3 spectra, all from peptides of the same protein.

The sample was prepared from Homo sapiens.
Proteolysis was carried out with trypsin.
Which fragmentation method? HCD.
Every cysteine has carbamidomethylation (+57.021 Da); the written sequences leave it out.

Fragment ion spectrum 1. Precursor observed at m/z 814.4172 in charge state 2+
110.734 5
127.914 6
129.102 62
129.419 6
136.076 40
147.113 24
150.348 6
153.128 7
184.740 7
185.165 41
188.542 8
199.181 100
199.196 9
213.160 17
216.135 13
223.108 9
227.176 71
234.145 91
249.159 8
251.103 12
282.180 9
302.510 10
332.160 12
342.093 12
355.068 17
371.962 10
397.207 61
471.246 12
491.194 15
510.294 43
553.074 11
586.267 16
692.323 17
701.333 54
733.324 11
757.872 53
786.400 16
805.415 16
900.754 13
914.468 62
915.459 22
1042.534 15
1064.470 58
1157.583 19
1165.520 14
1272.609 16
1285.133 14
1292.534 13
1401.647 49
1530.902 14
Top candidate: ILEDDKGAFQ(+0.98)LYSK
Assignment confidence: 99%
Explained peaks:
y1-18 129.102
Imm-Y 136.076
y1 147.113
a2 199.181
y2-18 216.135
int(YS-28) 223.108
b2 227.176
y2 234.145
int(YS) 251.103
y3 397.207
b4 471.246
y4 510.294
b5 586.267
y12-18(2+) 692.323
y12(2+) 701.333
y13(2+) 757.872
y6 786.400
prec-18(2+) 805.415
y8 914.468
y10 1157.583
y11 1272.609
y12 1401.647

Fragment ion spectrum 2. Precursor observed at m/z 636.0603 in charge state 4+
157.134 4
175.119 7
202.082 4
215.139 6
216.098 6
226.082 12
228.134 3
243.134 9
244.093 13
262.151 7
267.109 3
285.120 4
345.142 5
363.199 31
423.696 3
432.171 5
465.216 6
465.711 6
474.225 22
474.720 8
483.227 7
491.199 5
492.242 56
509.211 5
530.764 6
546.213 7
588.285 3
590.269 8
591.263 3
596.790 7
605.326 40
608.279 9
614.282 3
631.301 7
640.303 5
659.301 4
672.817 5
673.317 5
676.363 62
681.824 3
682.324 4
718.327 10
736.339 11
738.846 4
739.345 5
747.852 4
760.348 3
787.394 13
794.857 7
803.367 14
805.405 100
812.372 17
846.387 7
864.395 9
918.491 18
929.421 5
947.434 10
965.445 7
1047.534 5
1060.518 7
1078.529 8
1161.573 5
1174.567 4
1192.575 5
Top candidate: ENQHVQQTLNSTNEIEALETSR
Assignment confidence: 99%
Explained peaks:
y1 175.119
int(NS) 202.082
int(TL) 215.139
a2 216.098
b2-18 226.082
int(VQ) 228.134
int(EI) 243.134
b2 244.093
y2 262.151
int(TNE) 345.142
y3 363.199
b7-18(2+) 423.696
int(STNE) 432.171
b8(2+) 483.227
b4-18 491.199
y4 492.242
b4 509.211
b9-18(2+) 530.764
b5-18 590.269
b10(2+) 596.790
y5 605.326
b5 608.279
b11-18(2+) 631.301
b11(2+) 640.303
y6 676.363
b12-18(2+) 681.824
b12-18(2+) 13C 682.324
b6-18 718.327
b6 736.339
b13-18(2+) 738.846
b13-18(2+) 13C 739.345
b13(2+) 747.852
y7-18 787.394
b14-18(2+) 803.367
y7 805.405
b14(2+) 812.372
b7-18 846.387
b7 864.395
y8 918.491
b8-18 947.434
b8 965.445
y9 1047.534
b9-18 1060.518
b9 1078.529
y10 1161.573
b10-18 1174.567
b10 1192.575

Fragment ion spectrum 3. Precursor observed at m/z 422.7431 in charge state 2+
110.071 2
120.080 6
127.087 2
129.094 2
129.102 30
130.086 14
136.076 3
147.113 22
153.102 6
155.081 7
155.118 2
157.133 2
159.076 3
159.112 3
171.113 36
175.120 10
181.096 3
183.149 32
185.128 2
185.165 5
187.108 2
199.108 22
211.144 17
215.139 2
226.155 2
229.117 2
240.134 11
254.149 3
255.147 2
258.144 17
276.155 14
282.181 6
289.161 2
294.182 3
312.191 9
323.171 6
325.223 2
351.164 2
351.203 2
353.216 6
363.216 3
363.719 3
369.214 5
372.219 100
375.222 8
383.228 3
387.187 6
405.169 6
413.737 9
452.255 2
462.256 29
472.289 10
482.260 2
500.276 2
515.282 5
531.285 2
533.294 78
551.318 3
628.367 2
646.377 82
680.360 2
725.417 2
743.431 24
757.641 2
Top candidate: TPLASVQ(+0.98)K
Assignment confidence: 99%
Explained peaks:
y1-18 129.102
y1-17 130.086
y1 147.113
int(LA-28) 157.133
int(AS) 159.076
int(SV-28) 159.112
a2 171.113
b2-18 181.096
int(PL-28) 183.149
int(LA) 185.128
int(SV) 187.108
b2 199.108
int(PL) 211.144
int(VQ(+0.98)) 229.117
y5-18(2+) 258.144
y2 276.155
int(PLA) 282.181
b3-18 294.182
b3 312.191
y7-18(2+) 363.216
int(PLAS) 369.214
y7(2+) 372.219
y3 375.222
b4 383.228
int(ASVQ(+0.98)) 387.187
prec-18(2+) 413.737
b5-18 452.255
y4 462.256
y5-18 515.282
y5 533.294
b6-18 551.318
y6-18 628.367
y6 646.377
b7-18 680.360
y7-18 725.417
y7 743.431

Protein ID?
F-box only protein 5 (FBXO5, Q9UKT4).

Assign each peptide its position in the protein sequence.
ENQHVQQTLNSTNEIEALETSR (119-140), ILEDDKGAFQLYSK (284-297), TPLASVQK (323-330).

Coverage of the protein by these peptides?
10% of the protein: 44 of 447 residues.